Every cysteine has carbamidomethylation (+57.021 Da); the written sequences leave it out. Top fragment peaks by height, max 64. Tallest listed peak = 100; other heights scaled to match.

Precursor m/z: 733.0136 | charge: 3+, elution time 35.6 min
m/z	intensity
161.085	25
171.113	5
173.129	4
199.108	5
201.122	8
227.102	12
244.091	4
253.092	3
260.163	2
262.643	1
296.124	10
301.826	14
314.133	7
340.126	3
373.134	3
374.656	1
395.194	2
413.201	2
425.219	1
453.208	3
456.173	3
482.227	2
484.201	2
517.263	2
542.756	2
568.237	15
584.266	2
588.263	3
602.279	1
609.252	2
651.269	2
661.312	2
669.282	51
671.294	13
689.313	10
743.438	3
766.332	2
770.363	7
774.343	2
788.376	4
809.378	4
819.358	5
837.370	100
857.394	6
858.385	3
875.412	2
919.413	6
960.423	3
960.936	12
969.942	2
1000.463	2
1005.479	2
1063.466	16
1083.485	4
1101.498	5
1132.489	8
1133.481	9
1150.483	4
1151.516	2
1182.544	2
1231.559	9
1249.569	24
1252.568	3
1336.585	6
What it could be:
1) DLSHDTPAPESVSKDQETVAA (99%)
PTMs: none
Elemental formula: C91H145N25O38
Precursor error: +0.3 ppm
Backbone bonds with an ion: 10 of 20
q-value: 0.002
Source protein: AMP-activated protein kinase glycogen-binding domain-containing protein (SMACR_07073, A0A8S8ZLW7)
Position in protein: 427-447
Protein's organism: Sordaria macrospora
Precursor neutral mass: 2196.019 Da
Termini: one end was not made by the enzyme
Identified fragments: {"internal VA": 171.113, "internal TP": 199.108, "a2": 201.122, "internal PE": 227.102, "internal DQ": 244.091, "internal HD": 253.092, "y3": 260.163, "internal DTP-H2O": 296.124, "internal DTP": 314.133, "internal SHD": 340.126, "internal DQE": 373.134, "internal PAPE": 395.194, "internal PESV": 413.201, "b4": 453.208, "internal PAPES": 482.227, "b5": 568.237, "b6-H2O": 651.269, "b6": 669.282, "b7": 766.332, "a8": 809.378, "b8-H2O": 819.358, "b8": 837.370, "b18-H2O(2+)": 960.423, "b18-NH3(2+)": 960.936, "b10": 1063.466, "b11-H2O": 1132.489, "b11": 1150.483, "b12-H2O": 1231.559, "b12": 1249.569, "b13": 1336.585}

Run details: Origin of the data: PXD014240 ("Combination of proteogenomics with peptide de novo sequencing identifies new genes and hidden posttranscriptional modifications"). Derived from Sordaria macrospora. Proteolytic enzyme: trypsin.